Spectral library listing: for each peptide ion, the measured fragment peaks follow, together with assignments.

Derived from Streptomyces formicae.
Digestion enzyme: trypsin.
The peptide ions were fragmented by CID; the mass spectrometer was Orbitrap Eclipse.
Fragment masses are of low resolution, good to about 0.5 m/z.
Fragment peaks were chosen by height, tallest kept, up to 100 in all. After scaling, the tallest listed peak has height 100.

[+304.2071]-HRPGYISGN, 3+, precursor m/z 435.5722
[173.0,5] [190.1,5] [y2] [207.7,1] [221.6,2] [259.1,1] [260.0,9] [y3-NH3]
[277.1,9] [y3] [278.2,1] [278.6,1] [289.2,2] [299.7,14] [b2^2] [300.2,4]
[300.7,1] [305.1,1] [334.4,3] [343.5,2] [349.4,1] [363.5,2]
[366.6,6] [369.2,1] [372.5,8] [373.0,6] [382.2,2] [385.5,7]
[385.9,3] [386.5,1] [390.2,2] [390.7,1] [391.7,5] [394.5,1]
[397.5,2] [398.0,3] [400.0,2] [400.9,2] [401.9,2] [405.8,6]
[409.2,2] [414.2,2] [414.6,3] [415.4,1] [417.2,5] [417.9,18]
[418.8,4] [420.4,8] [421.0,2] [422.6,1] [423.4,7] [423.9,14]
[424.3,4] [424.7,2] [425.3,1] [426.3,3] [426.7,8] [427.1,13]
[429.5,9] [429.9,13] [p-H2O^3] [444.7,1] [451.3,2] [453.7,5] [458.2,12] [b5^2]
[458.8,3] [471.7,2] [500.9,5] [514.2,1] [514.8,59] [b6^2] [515.3,28]
[515.8,2] [524.2,3] [549.3,7] [549.8,5] [550.2,1] [557.8,4]
[558.3,52] [b7^2] [558.8,20] [565.2,1] [566.3,1] [573.2,1] [573.7,2]
[574.1,2] [575.4,2] [577.7,3] [578.3,2] [586.8,100] [b8^2] [587.3,50]
[587.9,5] [589.2,1] [595.8,6] [596.4,2] [606.2,1] [644.3,4]
[690.3,3] [691.3,1] [707.5,2] [708.4,1] [710.4,4] [711.4,2]
[712.5,3] [713.4,4] [714.4,3] [715.4,4]
Confidence: 99%